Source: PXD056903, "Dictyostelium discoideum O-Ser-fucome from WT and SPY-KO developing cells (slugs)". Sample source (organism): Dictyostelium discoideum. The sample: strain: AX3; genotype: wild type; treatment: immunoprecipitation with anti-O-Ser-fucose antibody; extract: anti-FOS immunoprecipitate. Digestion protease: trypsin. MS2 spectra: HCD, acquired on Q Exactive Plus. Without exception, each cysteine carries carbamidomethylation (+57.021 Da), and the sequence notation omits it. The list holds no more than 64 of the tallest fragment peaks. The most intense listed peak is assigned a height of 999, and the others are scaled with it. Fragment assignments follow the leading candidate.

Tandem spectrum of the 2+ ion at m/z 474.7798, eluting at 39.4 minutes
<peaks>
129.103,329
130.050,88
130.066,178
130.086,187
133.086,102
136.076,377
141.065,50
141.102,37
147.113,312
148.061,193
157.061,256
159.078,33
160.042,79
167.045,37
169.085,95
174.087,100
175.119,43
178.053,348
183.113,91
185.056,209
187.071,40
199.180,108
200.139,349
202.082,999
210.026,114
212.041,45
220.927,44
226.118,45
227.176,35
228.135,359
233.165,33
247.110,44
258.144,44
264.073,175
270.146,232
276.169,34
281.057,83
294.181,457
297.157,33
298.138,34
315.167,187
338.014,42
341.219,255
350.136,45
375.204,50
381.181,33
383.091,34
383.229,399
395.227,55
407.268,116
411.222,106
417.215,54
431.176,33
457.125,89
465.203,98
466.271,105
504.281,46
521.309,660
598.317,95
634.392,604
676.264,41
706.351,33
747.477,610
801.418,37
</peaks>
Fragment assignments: 129.103 is y1-H2O | 130.086 is y1-NH3 | 147.113 is y1 | 174.087 is a2 | 185.056 is b2-NH3 | 199.180 is LI-CO internal | 200.139 is NL-CO internal | 202.082 is b2 | 227.176 is LI internal | 228.135 is NL internal | 276.169 is y2-H2O | 294.181 is y2 | 297.157 is b3-H2O | 298.138 is b3-NH3 | 315.167 is b3 | 341.219 is NLI internal | 375.204 is NIF internal | 407.268 is y3 | 411.222 is b4-NH3 | 466.271 is precursor-NH3(2+) | 504.281 is y4-NH3 | 521.309 is y4 | 634.392 is y5 | 747.477 is y6
What it could be:
1. SNLINIFK (prob. 99%)
Elemental formula: C44H73N11O12
Matched intensity: 61%
Backbone bonds with an ion: 6 of 7
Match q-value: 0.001
Neutral mass: 947.545 Da